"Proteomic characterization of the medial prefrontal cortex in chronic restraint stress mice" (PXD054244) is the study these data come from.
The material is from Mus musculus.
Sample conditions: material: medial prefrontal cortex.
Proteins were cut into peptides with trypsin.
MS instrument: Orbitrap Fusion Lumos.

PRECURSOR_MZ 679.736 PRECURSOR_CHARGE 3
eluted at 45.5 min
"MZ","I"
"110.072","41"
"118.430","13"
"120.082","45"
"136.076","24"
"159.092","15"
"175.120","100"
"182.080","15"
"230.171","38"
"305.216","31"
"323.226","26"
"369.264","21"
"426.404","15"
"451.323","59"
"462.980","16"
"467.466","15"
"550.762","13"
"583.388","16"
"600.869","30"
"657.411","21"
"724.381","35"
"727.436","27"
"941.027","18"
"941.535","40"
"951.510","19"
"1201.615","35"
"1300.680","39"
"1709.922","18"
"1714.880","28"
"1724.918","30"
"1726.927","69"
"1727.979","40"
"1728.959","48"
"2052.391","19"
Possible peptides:
#1 [+304.2071]-K[+304.2071]VSYNIGTMFLR (prob. 99%)
Modifications: a TMTpro tag on the N-terminus and a TMTpro tag on K1; Backbone bonds with an ion: 6 of 11; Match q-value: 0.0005; Protein match: Guanylate cyclase soluble subunit alpha-2 (Gucy1a2, F8VQK3); Position in protein: 715-726; Stretches of unproven order: S3-Y4, G7-L11
Assigned peaks:
175.12	y1
724.38	y6
951.51	y8
1201.62	y10
1300.68	y11
369.26	b1(2+)
600.87	b5(2+)
657.41	b6(2+)
727.44	b8-18(2+)
120.08	imm(F)
136.08	imm(Y)
305.22	tag ion